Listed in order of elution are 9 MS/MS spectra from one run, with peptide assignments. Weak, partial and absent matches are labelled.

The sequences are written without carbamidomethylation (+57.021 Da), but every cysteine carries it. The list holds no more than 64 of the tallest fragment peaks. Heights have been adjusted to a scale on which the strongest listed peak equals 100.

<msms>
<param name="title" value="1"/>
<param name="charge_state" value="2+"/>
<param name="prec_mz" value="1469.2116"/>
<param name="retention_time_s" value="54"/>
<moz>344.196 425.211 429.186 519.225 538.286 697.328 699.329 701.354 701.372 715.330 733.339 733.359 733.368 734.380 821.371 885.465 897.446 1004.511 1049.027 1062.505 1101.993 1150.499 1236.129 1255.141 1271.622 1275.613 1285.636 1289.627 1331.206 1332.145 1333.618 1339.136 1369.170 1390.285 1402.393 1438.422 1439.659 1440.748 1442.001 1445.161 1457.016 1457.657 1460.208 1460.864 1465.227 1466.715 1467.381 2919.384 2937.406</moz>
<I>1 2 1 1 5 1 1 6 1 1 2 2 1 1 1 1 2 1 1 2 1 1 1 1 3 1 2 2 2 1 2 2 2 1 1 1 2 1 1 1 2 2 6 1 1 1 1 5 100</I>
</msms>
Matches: {"EAGNFTISLEGTEGLFSNGQAIYLYDK": 0.90}
What each peak is:
2937.406 prec
1460.208 prec-H2O++
701.354 y5
538.286 y4
1271.622 y11
733.359 b7
425.211 y3
1369.170 y25++
1062.505 b10
1332.145 y24-NH3++
885.465 y7
715.330 b7-H2O
519.225 b5

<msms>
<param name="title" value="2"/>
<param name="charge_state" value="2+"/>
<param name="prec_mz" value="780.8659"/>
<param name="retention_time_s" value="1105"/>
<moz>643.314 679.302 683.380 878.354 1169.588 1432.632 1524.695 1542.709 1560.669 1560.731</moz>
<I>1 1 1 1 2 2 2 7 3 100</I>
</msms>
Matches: {"FEDEKNDLQHTGK": 0.90}
What each peak is:
1560.731 prec
1169.588 y10
878.354 b7
679.302 b11++
683.380 y6

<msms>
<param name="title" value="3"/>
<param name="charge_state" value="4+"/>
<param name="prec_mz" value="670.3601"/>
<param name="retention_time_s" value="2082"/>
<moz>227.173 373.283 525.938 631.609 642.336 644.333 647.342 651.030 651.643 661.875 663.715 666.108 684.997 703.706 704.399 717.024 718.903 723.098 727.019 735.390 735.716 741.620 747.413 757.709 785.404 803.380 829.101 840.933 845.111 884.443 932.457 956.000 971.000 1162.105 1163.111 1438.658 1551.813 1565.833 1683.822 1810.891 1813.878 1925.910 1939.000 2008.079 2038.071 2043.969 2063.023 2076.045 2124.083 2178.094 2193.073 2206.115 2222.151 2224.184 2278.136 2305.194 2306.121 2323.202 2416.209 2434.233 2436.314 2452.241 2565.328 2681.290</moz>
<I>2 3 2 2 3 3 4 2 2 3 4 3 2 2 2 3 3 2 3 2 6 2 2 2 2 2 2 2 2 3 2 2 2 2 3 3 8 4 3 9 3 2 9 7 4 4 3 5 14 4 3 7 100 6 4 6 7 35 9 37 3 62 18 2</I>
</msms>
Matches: {"LIETPSVKDEMNGTFRVNHHLLK": 0.90}
What each peak is:
2222.151 y19
2452.241 y21
2434.233 y21-H2O
2323.202 y20
2565.328 y22
1939.000 y16
1810.891 y15
2306.121 b20
2305.194 y20-H2O
2038.071 y17
2278.136 a20
666.108 prec-NH3++++
373.283 y3
227.173 b2
1162.105 y20++

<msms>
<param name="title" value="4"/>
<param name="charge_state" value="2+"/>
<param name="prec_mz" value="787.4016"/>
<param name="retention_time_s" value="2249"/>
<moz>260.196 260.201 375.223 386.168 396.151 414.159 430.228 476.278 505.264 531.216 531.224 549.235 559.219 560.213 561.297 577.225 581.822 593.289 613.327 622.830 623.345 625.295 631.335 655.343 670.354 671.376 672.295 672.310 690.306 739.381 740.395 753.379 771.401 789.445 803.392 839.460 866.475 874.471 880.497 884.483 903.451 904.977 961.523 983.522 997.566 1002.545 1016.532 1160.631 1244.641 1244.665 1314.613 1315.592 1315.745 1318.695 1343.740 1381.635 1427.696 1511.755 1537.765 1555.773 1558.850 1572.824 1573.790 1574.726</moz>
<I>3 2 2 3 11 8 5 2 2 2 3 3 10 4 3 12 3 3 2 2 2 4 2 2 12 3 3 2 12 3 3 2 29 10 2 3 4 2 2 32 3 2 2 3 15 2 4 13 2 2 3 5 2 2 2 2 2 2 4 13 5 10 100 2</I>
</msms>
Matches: {"(pyro)-QSGGTYLLTGHTDIK": 0.99}
What each peak is:
1573.790 prec
884.483 y8
771.401 y7
997.566 y9
1160.631 y10
670.354 y6
577.225 b6
690.306 b7
396.151 b5-H2O
559.219 b6-H2O
414.159 b5
866.475 y8-H2O
1314.613 b13
260.196 y2
386.168 a5
672.295 b7-H2O
803.392 b8
476.278 y4
1318.695 y12
613.327 y5
375.223 y3
753.379 y7-H2O
1244.641 y11-NH3
631.335 y11++
622.830 y11-NH3++
1427.696 b14

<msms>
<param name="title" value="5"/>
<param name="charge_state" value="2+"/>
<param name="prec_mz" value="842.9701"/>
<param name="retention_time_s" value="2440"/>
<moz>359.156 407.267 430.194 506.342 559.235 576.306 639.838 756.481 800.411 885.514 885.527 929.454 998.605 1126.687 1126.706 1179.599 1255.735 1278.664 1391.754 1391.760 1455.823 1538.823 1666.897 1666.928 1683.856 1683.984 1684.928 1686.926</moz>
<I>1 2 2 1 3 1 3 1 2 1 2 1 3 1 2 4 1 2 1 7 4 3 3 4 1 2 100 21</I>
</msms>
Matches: {"TQEAEKIEHLVLFK": 0.99}
What each peak is:
1684.928 prec
1455.823 y12
1179.599 b10
559.235 b5
998.605 y8
639.838 b11++
1538.823 b13
407.267 y3
430.194 b4
1126.706 y9
800.411 b7
1278.664 b11
1255.735 y10
756.481 y6
929.454 b8
506.342 y4
885.514 y7
359.156 b3
1391.754 b12

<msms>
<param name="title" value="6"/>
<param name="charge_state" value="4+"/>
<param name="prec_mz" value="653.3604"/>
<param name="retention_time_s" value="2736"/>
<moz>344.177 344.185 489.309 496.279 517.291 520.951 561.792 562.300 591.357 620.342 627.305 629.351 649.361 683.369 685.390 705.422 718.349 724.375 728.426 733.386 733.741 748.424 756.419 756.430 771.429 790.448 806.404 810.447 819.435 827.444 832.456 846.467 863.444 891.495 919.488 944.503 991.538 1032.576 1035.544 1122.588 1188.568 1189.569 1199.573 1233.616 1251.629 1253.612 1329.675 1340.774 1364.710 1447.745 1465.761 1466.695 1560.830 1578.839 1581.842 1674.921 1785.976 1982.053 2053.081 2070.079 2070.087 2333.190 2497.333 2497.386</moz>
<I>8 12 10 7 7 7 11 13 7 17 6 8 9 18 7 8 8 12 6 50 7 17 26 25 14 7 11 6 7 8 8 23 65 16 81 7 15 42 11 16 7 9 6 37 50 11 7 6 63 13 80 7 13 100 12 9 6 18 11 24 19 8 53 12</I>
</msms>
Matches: {"LGELKSGAYLLTLEMKDGTTQTIK": 0.99}
What each peak is:
1578.839 y14
919.488 b9
1465.761 y13
863.444 y8
1364.710 y12
2497.333 y23
1251.629 y11
733.386 y13++
1032.576 b10
1233.616 y11-H2O
756.430 b8
2070.079 y19
846.467 y15++
748.424 y7
891.495 a9
1122.588 y10
991.538 y9
1447.745 y13-H2O
1560.830 y14-H2O
724.375 y13-H2O++
344.185 int. TLE
561.792 y10++
1035.544 y19++
2053.081 y19-NH3
489.309 y4
1674.921 y15-NH3
2333.190 b22-H2O
496.279 y9++
685.390 b7
810.447 b15++

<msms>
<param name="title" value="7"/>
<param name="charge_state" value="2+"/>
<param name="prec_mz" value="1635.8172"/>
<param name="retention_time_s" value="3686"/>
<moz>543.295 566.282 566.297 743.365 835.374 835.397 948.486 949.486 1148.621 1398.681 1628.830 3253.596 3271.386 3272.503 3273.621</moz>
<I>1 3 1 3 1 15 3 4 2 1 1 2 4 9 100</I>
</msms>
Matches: {"GLGNGTAATPFIVTNEITDSYTVLPGDDYIR": 0.60}
What each peak is:
835.397 y7
949.486 y8 M+1
743.365 b9
948.486 y8
566.297 y4
1398.681 y12

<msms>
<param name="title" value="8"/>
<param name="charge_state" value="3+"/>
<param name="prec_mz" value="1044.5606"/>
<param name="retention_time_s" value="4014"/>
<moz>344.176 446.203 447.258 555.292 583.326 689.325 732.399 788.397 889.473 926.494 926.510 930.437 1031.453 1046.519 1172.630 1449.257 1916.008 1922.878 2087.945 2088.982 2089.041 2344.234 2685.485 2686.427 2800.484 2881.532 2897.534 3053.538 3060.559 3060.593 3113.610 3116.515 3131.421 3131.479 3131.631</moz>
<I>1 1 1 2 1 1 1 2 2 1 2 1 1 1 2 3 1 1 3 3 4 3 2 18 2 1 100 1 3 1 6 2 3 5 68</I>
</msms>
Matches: {"AYPNPFVDEVTISDIANVNKVLVNDISGK": 0.60}
What each peak is:
2897.534 y27
3131.631 prec
2686.427 y25
1449.257 y27++
2800.484 y26
555.292 int. PNPFV
3060.593 y28
732.399 y7
446.203 b4

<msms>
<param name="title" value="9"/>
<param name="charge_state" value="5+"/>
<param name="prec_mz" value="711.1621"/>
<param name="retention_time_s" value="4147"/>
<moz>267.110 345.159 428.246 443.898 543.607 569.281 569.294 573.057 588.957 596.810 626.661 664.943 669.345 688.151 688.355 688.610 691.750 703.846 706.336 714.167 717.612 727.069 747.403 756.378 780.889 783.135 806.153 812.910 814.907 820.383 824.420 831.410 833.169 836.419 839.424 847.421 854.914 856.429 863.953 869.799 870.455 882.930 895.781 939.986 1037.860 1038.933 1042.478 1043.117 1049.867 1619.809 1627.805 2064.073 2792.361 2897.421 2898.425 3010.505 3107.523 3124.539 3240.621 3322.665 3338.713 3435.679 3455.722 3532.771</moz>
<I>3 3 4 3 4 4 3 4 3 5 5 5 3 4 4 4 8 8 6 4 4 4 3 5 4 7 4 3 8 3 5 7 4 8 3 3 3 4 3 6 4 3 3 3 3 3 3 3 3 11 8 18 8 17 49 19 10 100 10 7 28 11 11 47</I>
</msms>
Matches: {"VNTINLSETCDKISVIHEIGHALGMIHEHQR": 0.90}
What each peak is:
3124.539 y27
2898.425 y25 M+1
3338.713 y29
3010.505 y26
2064.073 y18
2897.421 y25
3435.679 y30-NH3
3107.523 y27-NH3
1627.805 y14
2792.361 y24-H2O
706.336 y5
626.661 y16+++
428.246 b4
569.281 y4
345.159 y5-NH3++
882.930 y15++
267.110 int. HE
588.957 y15+++

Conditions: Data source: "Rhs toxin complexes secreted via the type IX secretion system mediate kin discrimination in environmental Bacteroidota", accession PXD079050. Sample organism: Chryseobacterium nematophagum. The study asks how Rhs toxin complexes (RtnA, RtnB, RtnC) of Chryseobacterium nematophagum are secreted and whether secretion depends on the type IX secretion system. Culture supernatant proteins (secretomes) from wild type and a T9SS mutant were compared by label-free proteomics, three replicates each. Conditions of this sample: material: culture supernatant (secreted proteins); genotype: wild type; time: overnight culture; extract: TCA precipitation. Proteolysis was carried out with trypsin. Analysis was carried out on timsTOF HT.